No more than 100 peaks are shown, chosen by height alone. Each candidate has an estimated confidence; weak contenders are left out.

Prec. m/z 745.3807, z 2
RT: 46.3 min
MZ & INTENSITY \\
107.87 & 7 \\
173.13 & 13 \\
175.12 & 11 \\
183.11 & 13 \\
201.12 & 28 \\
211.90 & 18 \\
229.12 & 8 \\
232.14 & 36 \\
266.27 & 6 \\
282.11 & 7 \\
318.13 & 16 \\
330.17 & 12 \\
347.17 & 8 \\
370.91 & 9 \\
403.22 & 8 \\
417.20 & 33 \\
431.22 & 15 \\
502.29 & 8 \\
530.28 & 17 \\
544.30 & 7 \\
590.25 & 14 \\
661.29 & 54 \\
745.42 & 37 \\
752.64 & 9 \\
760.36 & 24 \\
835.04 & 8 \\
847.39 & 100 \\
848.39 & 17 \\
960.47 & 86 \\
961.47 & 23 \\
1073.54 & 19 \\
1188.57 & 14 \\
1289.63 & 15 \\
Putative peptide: VTTDIISVANEDGR
Match probability: 0.99
Explained intensity: 82% | Bonds covered: 10 of 13 | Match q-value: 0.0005 | Precursor neutral mass: 1488.747 Da | Order taken from the database: V1-T2, T3-D4, N10-E11
Ions assigned: 173.13 a2, 175.12 y1, 183.11 b2-H2O, 201.12 b2, 229.12 internal DI, 232.14 y2, 318.13 internal TTD, 330.17 internal TDI, 347.17 y3, 417.20 b4, 431.22 internal TTDI, 502.29 a5, 530.28 b5, 590.25 y5, 661.29 y6, 760.36 y7, 847.39 y8, 848.39 y8 isotope, 960.47 y9, 961.47 y9 isotope, 1073.54 y10, 1289.63 y12

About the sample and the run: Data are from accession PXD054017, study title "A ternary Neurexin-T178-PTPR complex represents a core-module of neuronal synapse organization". Organisms in this study: Mus musculus and Rattus norvegicus. Conditions of this sample: genotype: T178B knockdown (shRNA); treatment: affinity purification with anti-PTPRS; method: Q Exactive HF-X, HCD top25. Digested with trypsin.